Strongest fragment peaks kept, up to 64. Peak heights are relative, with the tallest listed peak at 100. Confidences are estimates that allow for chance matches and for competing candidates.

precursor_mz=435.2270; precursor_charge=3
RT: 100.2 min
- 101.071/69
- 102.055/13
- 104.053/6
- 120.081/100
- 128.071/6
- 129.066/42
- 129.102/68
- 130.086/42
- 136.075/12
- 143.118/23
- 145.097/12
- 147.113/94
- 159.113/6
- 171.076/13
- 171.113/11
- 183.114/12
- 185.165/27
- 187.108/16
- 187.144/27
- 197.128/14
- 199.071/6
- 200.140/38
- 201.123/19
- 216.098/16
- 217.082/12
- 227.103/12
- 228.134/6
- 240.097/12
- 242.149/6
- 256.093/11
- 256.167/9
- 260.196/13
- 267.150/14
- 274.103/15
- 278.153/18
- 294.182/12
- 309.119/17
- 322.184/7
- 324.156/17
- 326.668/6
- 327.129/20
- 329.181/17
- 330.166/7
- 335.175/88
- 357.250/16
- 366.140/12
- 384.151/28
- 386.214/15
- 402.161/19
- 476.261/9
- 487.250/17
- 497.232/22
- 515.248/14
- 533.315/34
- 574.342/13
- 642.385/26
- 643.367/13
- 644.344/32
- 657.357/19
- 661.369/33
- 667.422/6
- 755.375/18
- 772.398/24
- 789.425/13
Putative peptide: AGSEGLQQVVGMK
How sure: almost certain
PTMs: none | Formula: C54H94N16O19S | Monoisotopic mass: 1302.6602 Da | Precursor mass error: -0.8 ppm | Intensity explained: 61% | Taxon: Homo sapiens | Order taken from the database: A1-G2, E4-G5
Labelled peaks: a2 (101.071), immonium E (102.055), immonium M (104.053), b2 (129.066), y1-H2O (129.102), y1-NH3 (130.086), GL-CO internal (143.118), y1 (147.113), GL internal (171.113), SE-H2O internal (199.071), QV-CO internal (200.140), b3 (216.098), SE internal (217.082), QV internal (228.134), LQ internal (242.149), GSE-H2O internal (256.093), VVG internal (256.167), GSE internal (274.103), y2 (278.153), b4-H2O (327.129), y3 (335.175), b5-H2O (384.151), b5 (402.161), a6 (487.250), b6-H2O (497.232), b6 (515.248), y5 (533.315), y6-NH3 (644.344), y6 (661.369), y7-NH3 (772.398), y7 (789.425)

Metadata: Source organism: Homo sapiens. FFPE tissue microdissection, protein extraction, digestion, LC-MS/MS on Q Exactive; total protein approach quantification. Sample conditions: material: colorectal tissue, microdissected cells (FFPE); clinical group: normal mucosa. Digestion enzyme: trypsin. Fragmentation was carried out by HCD.